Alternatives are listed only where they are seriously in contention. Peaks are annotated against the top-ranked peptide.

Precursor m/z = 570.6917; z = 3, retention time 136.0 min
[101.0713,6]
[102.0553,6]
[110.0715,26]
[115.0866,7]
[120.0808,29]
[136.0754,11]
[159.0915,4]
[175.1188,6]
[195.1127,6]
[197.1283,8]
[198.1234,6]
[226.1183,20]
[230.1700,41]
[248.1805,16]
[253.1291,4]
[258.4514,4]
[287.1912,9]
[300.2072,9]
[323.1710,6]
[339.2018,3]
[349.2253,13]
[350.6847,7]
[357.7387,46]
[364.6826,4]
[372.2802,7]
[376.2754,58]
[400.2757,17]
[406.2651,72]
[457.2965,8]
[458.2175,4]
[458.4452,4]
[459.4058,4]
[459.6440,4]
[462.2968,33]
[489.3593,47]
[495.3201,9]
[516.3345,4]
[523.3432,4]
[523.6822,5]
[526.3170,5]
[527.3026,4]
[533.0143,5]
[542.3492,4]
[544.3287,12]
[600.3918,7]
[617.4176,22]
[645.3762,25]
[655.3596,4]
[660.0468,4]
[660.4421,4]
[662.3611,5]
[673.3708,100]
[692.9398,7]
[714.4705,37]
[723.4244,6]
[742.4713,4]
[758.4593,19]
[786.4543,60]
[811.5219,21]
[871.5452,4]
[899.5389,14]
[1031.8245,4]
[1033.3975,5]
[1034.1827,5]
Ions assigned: 376.2754 is y(1) | 489.3593 is y(2) | 617.4176 is y(3) | 714.4705 is y(4) | 357.7387 is y(4)²⁺ | 811.5219 is y(5) | 406.2651 is y(5)²⁺ | 287.1912 is b(1) | 400.2757 is b(2) | 457.2965 is b(3) | 544.3287 is b(4) | 673.3708 is b(5) | 786.4543 is b(6) | 899.5389 is b(7) | 600.3918 is y(3)-NH3 | 349.2253 is y(4)-NH3²⁺ | 526.3170 is b(4)-H2O | 655.3596 is b(5)-H2O | 372.2802 is a(2) | 516.3345 is a(4) | 645.3762 is a(5) | 758.4593 is a(6) | 871.5452 is a(7) | 195.1127 is internal-PP | 198.1234 is internal-PQ-CO | 226.1183 is internal-PQ | 323.1710 is internal-PPQ | 339.2018 is internal-PQL | 101.0713 is imm Q | 102.0553 is imm E | 230.1700 is whole tag
Sequence: [TMT6plex]-GLGSELLPPQLK[TMT6plex]
Probability correct: 0.99
PTMs: a TMT 6/10/11-plex tag on the N-terminus and a TMT 6/10/11-plex tag on K12 | Molecular formula: C73[13C]8H138N16[15N]2O21 | Calculated monoisotopic mass: 1709.0493 Da | Precursor mass error: +2.3 ppm | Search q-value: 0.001 | Organism: Mus musculus | Precursor neutral mass: 1709.053 Da

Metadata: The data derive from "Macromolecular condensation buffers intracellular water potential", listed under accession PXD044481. The sample was prepared from Mus musculus. The sample: material: primary lung fibroblasts; tmt channels: control, hypoosmotic, hyperosmotic, low temperature, high temperature (duplicates) mixed in one run. Digestion enzyme: trypsin. Setup: Q Exactive, HCD.